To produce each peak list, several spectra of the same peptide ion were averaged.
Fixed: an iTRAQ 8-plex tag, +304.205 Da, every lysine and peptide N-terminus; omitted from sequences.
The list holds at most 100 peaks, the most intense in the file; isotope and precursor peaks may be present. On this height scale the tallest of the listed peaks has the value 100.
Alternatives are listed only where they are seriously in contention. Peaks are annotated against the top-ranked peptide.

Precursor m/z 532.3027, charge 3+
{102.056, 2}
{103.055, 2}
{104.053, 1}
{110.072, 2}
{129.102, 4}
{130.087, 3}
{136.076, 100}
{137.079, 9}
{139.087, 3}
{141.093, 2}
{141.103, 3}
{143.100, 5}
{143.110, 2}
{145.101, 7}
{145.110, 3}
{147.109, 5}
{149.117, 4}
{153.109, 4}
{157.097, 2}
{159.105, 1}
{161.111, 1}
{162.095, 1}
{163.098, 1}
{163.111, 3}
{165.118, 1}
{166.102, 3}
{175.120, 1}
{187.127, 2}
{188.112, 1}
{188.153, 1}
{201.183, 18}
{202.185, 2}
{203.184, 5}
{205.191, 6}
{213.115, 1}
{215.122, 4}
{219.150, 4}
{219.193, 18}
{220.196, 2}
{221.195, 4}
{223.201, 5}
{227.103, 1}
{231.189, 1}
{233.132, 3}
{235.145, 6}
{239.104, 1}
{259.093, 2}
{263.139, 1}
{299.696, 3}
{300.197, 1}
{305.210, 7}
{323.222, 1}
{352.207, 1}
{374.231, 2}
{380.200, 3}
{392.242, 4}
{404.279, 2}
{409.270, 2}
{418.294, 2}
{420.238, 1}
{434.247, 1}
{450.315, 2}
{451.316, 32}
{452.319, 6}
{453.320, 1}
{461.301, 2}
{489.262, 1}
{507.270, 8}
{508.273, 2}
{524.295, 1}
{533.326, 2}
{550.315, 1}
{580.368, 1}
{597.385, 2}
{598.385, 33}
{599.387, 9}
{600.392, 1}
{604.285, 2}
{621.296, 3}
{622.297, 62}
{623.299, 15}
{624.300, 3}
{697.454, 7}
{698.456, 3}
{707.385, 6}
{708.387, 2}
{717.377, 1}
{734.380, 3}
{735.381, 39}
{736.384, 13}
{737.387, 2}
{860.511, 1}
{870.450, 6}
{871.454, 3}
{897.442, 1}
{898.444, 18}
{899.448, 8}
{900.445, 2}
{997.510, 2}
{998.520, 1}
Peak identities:
y1 451.316
y2 598.385
y2^2+ 299.696
y3 697.454
y4 860.511
b1 392.242
b2 507.270
b3 622.297
b4 735.381
b5 898.444
b6 997.510
y2-H2O 580.368
b2-H2O 489.262
b3-H2O 604.285
b4-H2O 717.377
a4 707.385
a5 870.450
int(YV-CO) 235.145
int(YV) 263.139
immonium Y 136.076
whole tag 305.210
immonium Y isotope 137.079
y2^2+ isotope 300.197
y1 isotope 452.319
y1 2nd isotope 453.320
b2 isotope 508.273
y2 isotope 599.387
y2 2nd isotope 600.392
b3 isotope 623.299
b3 2nd isotope 624.300
y3 isotope 698.456
a4 isotope 708.387
b4 isotope 736.384
b4 2nd isotope 737.387
a5 isotope 871.454
b5 isotope 899.448
b5 2nd isotope 900.445
b6 isotope 998.520
Proposed peptide: SDDLYVFK
Conf.: 99%
Formula: C60[13C]14H115N15[15N]2O21
Calculated mass: 1593.8864 Da
Share of listed intensity explained: 70%
Bonds covered: 7 of 7
Protein's organism: Escherichia coli
Order taken from the database: none

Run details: This one is from Escherichia coli. Fragmentation was done with HCD.